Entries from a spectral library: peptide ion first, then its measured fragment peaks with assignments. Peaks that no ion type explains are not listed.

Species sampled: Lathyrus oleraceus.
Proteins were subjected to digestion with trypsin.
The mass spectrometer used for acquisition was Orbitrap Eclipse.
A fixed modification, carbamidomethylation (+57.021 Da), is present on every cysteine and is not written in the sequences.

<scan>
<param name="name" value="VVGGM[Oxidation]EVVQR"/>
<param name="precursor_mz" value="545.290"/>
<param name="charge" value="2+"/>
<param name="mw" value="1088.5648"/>
<peaks>
  <p moz="891.439" height="100" assignment="y8"/>
  <p moz="827.441" height="83" assignment="y8-CH4SO"/>
  <p moz="171.149" height="82" assignment="a2"/>
  <p moz="630.360" height="22" assignment="y5"/>
  <p moz="199.144" height="19" assignment="b2"/>
  <p moz="402.248" height="18" assignment="y3"/>
  <p moz="495.759" height="13" assignment="y9²⁺"/>
  <p moz="501.316" height="12" assignment="y4"/>
  <p moz="175.119" height="10" assignment="y1"/>
  <p moz="303.179" height="8" assignment="y2"/>
  <p moz="834.417" height="8" assignment="y7"/>
  <p moz="770.419" height="7" assignment="y7-CH4SO"/>
  <p moz="229.119" height="7" assignment="internal-EV"/>
  <p moz="201.124" height="7" assignment="internal-EV-CO"/>
  <p moz="389.202" height="5" assignment="y6²⁺"/>
  <p moz="926.511" height="5" assignment="y9-CH4SO"/>
  <p moz="990.503" height="5" assignment="y9"/>
  <p moz="777.394" height="5" assignment="y6"/>
  <p moz="463.759" height="4" assignment="y9-CH4SO²⁺"/>
  <p moz="391.130" height="3" assignment="internal-GGM[Oxidation]E"/>
  <p moz="589.268" height="3" assignment="b6"/>
  <p moz="262.086" height="3" assignment="internal-GGM[Oxidation]"/>
  <p moz="256.166" height="3" assignment="b3"/>
</peaks>
</scan>
Assignment confidence: firm

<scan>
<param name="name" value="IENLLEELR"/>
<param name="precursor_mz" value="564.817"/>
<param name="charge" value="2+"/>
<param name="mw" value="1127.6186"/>
<peaks>
  <p moz="886.497" height="100" assignment="y7"/>
  <p moz="659.372" height="68" assignment="y5"/>
  <p moz="215.139" height="43" assignment="a2"/>
  <p moz="546.288" height="39" assignment="y4"/>
  <p moz="243.134" height="34" assignment="b2"/>
  <p moz="1015.539" height="31" assignment="y8"/>
  <p moz="357.177" height="28" assignment="b3"/>
  <p moz="86.096" height="28" assignment="immonium L/I"/>
  <p moz="772.455" height="25" assignment="y6"/>
  <p moz="288.203" height="16" assignment="y2"/>
  <p moz="869.471" height="11" assignment="y7-NH3"/>
  <p moz="417.245" height="11" assignment="y3"/>
  <p moz="175.119" height="11" assignment="y1"/>
  <p moz="200.139" height="10" assignment="internal-NL-CO"/>
  <p moz="997.528" height="8" assignment="y8-H2O"/>
  <p moz="470.261" height="7" assignment="b4"/>
  <p moz="998.511" height="7" assignment="y8-NH3"/>
  <p moz="442.266" height="6" assignment="a4"/>
  <p moz="244.093" height="5" assignment="internal-EN"/>
  <p moz="102.055" height="4" assignment="immonium E"/>
  <p moz="226.082" height="4" assignment="internal-EN-H2O"/>
  <p moz="228.134" height="3" assignment="internal-NL"/>
  <p moz="528.277" height="3" assignment="y4-H2O"/>
  <p moz="339.166" height="3" assignment="b3-H2O"/>
  <p moz="84.044" height="3" assignment="immonium E-H2O"/>
</peaks>
</scan>
Assignment confidence: firm